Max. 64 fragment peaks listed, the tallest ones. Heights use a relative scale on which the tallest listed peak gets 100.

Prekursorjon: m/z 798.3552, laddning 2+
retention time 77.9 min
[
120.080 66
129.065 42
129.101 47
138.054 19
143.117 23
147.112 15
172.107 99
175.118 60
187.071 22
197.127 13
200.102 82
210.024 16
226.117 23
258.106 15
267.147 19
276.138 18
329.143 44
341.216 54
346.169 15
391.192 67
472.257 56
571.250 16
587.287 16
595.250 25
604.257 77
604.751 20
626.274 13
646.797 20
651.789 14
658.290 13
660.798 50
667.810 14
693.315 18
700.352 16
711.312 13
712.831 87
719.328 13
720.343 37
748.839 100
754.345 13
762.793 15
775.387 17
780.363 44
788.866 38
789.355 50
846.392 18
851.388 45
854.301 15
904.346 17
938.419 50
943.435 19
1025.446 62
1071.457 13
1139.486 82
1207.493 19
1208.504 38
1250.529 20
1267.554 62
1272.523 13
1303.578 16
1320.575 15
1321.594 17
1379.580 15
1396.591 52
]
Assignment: [Carbamidomethyl]-AAEQNSSMTEVSER
Match confidence: strong
Chemical formula: C61H102N20O28S
Calculated monoisotopic mass: 1594.6893 Da
Bond coverage: 10 of 13
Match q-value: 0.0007
Precursor neutral mass: 1594.696 Da
Ion assignments:
[
120.080 66 [?]
129.065 42 [b1]
129.101 47 [?]
138.054 19 [?]
143.117 23 [?]
147.112 15 [?]
172.107 99 [a2]
175.118 60 [y1]
187.071 22 [?]
197.127 13 [?]
200.102 82 [b2]
210.024 16 [?]
226.117 23 [?]
258.106 15 [internal-EQ]
267.147 19 [?]
276.138 18 [?]
329.143 44 [b3]
341.216 54 [?]
346.169 15 [?]
391.192 67 [y3]
472.257 56 [?]
571.250 16 [b5]
587.287 16 [?]
595.250 25 [?]
604.257 77 [?]
604.751 20 [?]
626.274 13 [?]
646.797 20 [?]
651.789 14 [?]
658.290 13 [?]
660.798 50 [?]
667.810 14 [?]
693.315 18 [?]
700.352 16 [?]
711.312 13 [?]
712.831 87 [?]
719.328 13 [?]
720.343 37 [y6]
748.839 100 [?]
754.345 13 [?]
762.793 15 [?]
775.387 17 [?]
780.363 44 [?]
788.866 38 [?]
789.355 50 [?]
846.392 18 [?]
851.388 45 [y7]
854.301 15 [?]
904.346 17 [?]
938.419 50 [y8]
943.435 19 [?]
1025.446 62 [y9]
1071.457 13 [?]
1139.486 82 [y10]
1207.493 19 [?]
1208.504 38 [?]
1250.529 20 [y11-NH3]
1267.554 62 [y11]
1272.523 13 [?]
1303.578 16 [?]
1320.575 15 [?]
1321.594 17 [?]
1379.580 15 [y12-NH3]
1396.591 52 [y12]
]

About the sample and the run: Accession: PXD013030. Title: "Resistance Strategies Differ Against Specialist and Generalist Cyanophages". The sample: organism: Synechococcus; treatment: cyanophage infection. The protease here was trypsin. Tandem mass spectra were obtained on Q Exactive by means of HCD fragmentation.